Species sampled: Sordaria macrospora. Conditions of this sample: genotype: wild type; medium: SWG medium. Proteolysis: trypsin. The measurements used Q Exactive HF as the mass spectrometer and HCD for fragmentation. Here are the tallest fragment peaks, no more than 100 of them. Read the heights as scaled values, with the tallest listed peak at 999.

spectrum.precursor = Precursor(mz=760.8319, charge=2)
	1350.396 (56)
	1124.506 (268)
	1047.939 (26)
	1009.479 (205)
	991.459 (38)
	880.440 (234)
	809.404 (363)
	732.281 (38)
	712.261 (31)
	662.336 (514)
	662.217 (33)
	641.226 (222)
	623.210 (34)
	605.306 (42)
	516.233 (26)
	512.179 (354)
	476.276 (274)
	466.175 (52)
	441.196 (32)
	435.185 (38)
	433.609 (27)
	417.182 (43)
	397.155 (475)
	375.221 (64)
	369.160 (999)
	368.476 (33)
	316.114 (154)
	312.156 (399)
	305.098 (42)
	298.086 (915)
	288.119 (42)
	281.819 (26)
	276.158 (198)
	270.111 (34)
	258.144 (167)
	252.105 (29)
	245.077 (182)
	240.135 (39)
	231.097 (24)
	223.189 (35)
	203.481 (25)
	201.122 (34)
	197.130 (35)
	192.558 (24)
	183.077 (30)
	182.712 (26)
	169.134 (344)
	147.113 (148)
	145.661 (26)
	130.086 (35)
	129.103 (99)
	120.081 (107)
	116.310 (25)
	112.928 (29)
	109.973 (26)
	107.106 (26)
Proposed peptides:
- C(pyrocam)GPVDEAFGETVEK (confidence 70%)
Observed mass: 1519.649 Da
Peak annotations: 120.081 Imm-F | 129.103 y1-H2O | 130.086 y1-NH3 | 147.113 y1 | 169.134 internal-PV-CO | 197.130 internal-PV | 201.122 internal-TV | 231.097 internal-ET | 245.077 internal-DE | 258.144 y2-H2O | 270.111 internal-GET-H2O | 276.158 y2 | 288.119 internal-GET | 298.086 b3 | 312.156 internal-PVD | 316.114 internal-DEA | 369.160 a4 | 375.221 y3 | 397.155 b4 | 435.185 internal-FGET | 441.196 internal-PVDE | 476.276 y4 | 512.179 b5 | 605.306 y5 | 623.210 b6-H2O | 641.226 b6 | 662.336 y6 | 712.261 b7 | 809.404 y7 | 880.440 y8 | 991.459 y9-H2O | 1009.479 y9 | 1124.506 y10